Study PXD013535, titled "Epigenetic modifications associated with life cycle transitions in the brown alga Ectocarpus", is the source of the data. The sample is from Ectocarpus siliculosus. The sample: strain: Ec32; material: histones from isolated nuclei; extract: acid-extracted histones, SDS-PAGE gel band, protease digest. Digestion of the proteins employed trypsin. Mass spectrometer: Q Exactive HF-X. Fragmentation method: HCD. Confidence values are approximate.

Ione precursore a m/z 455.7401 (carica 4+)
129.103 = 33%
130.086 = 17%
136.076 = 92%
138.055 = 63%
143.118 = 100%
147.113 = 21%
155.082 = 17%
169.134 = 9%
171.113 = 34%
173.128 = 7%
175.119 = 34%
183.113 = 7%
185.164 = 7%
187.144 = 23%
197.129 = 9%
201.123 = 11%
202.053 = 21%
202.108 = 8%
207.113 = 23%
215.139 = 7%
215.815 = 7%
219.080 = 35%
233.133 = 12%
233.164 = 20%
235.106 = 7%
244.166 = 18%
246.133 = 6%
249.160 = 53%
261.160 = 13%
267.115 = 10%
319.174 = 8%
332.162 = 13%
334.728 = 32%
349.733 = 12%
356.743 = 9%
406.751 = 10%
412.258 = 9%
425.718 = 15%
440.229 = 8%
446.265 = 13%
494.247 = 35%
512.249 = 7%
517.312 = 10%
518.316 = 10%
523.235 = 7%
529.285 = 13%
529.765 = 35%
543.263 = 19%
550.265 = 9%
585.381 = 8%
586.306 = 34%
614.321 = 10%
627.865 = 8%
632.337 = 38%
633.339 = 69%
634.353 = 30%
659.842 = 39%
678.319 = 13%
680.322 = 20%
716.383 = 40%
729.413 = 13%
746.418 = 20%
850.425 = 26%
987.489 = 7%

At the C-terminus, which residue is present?
R (arginine).

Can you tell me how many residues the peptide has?
The peptide is 17 residues long.

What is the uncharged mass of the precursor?
1818.931 Da, the result of (m/z minus 1.00728) times 4.

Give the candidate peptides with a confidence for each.
* AVAM[+15.9949]LFIAHGLHSHSGR (99%)

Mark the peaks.
175.119 y1; 319.174 y3; 543.263 y5; 680.322 y6; 850.425 y8; 425.718 y8++; 987.489 y9; 494.247 y9++; 529.765 y10++; 586.306 y11++; 659.842 y12++; 440.229 y12+++; 716.383 y13++; 171.113 b2; 143.118 a2; 332.162 int AM[+15.9949]L

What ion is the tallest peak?
m/z 143.118 is assigned as a2, that is, the first 2 residues (AV), charge 1+, minus CO.

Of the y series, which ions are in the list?
y1, y3, y5, y6, y8, y9, y10, y11, y12 and y13.